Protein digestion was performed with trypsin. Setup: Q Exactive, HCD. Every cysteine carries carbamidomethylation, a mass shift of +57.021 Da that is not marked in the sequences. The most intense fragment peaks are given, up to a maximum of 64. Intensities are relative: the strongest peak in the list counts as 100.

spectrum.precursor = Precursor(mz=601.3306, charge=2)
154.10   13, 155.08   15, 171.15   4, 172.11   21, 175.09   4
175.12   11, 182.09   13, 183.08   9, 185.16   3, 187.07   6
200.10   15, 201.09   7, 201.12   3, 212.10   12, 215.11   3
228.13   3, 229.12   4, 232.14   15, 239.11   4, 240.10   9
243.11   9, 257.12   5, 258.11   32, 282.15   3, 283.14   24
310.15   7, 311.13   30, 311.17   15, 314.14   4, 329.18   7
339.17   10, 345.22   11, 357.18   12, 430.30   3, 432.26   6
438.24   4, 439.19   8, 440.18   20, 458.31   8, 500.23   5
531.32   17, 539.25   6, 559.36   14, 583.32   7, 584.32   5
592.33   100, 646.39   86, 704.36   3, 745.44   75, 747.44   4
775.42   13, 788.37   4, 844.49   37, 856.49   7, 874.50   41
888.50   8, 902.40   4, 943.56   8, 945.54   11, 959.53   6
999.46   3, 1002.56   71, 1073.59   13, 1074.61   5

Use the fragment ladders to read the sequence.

The precursor has m/z 601.3306 and charge 2+, which gives a neutral mass of 1200.647 Da.

Take water plus a proton (19.018) as the start and read the y series from the C-terminus:
y1 175.12: +156.10 = R
y2 232.14: +57.02 = G
y3 345.22: +113.08 = L/I
y4 458.31: +113.09 = L/I
y5 559.36: +101.05 = T
y6 646.39: +87.03 = S
y8 874.50: +228.11 = perhaps D + L/I, or E + V, or M + P (order unknown)
y9 945.54: +71.04 = A
y10 1002.56: +57.02 = G
y11 1073.59: +71.03 = A
MH+ - last y ion: 128.06 = Q

From a start of one proton (1.007), the b ions read from the N-terminal end:
b2 200.10: +199.09 = perhaps A + Q (order unknown)
b3 257.12: +57.02 = G

Result: QAGA[228.11]STLLGR, incomplete where a mass is shown. Leu and Ile weigh the same, so both are written L.

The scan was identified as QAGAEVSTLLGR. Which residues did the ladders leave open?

228.11 = EV (calculated 228.111)
Whole peptide: calculated 1200.646 Da, measured 1200.647.

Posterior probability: 99%
Peak annotations: 172.11 -> a2, 175.12 -> y1, 182.09 -> b2-H2O, 183.08 -> b2-NH3, 200.10 -> b2, 201.09 -> int(AE), 201.12 -> int(EV-CO), 215.11 -> y2-NH3, 229.12 -> int(EV), 232.14 -> y2, 239.11 -> b3-H2O, 240.10 -> b3-NH3, 257.12 -> b3, 258.11 -> int(GAE), 310.15 -> b4-H2O, 311.13 -> b4-NH3, 345.22 -> y3, 357.18 -> int(GAEV), 439.19 -> b5-H2O, 440.18 -> b5-NH3, 458.31 -> y4, 539.25 -> b6-NH3, 559.36 -> y5, 592.33 -> p-H2O++, 646.39 -> y6, 856.49 -> y8-H2O, 874.50 -> y8, 945.54 -> y9, 1002.56 -> y10, 1073.59 -> y11